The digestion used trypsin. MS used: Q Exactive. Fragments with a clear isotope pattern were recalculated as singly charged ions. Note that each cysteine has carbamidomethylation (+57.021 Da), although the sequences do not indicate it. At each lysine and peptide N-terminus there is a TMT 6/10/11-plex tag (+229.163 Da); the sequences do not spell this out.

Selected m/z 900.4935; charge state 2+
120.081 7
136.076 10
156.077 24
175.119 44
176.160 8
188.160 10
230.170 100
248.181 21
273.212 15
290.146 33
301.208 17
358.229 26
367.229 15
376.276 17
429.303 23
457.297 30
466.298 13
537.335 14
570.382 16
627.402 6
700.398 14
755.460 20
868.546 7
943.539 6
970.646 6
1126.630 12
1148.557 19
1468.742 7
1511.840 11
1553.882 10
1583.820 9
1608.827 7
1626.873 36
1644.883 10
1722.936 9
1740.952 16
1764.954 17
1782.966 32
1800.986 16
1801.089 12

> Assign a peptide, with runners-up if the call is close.
AGVLGQLEEIRDDR
Estimated confidence: 0.99

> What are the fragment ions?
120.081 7 unknown
136.076 10 unknown
156.077 24 unknown
175.119 44 y1
176.160 8 unknown
188.160 10 unknown
230.170 100 cleaved tag
248.181 21 unknown
273.212 15 a1
290.146 33 y2
301.208 17 b1
358.229 26 b2
367.229 15 unknown
376.276 17 unknown
429.303 23 a3
457.297 30 b3
466.298 13 unknown
537.335 14 unknown
570.382 16 b4
627.402 6 b5
700.398 14 unknown
755.460 20 b6
868.546 7 b7
943.539 6 unknown
970.646 6 unknown
1126.630 12 b9
1148.557 19 unknown
1468.742 7 unknown
1511.840 11 unknown
1553.882 10 unknown
1583.820 9 unknown
1608.827 7 unknown
1626.873 36 unknown
1644.883 10 unknown
1722.936 9 unknown
1740.952 16 unknown
1764.954 17 unknown
1782.966 32 unknown
1800.986 16 unknown
1801.089 12 unknown

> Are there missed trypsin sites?
1, after R11.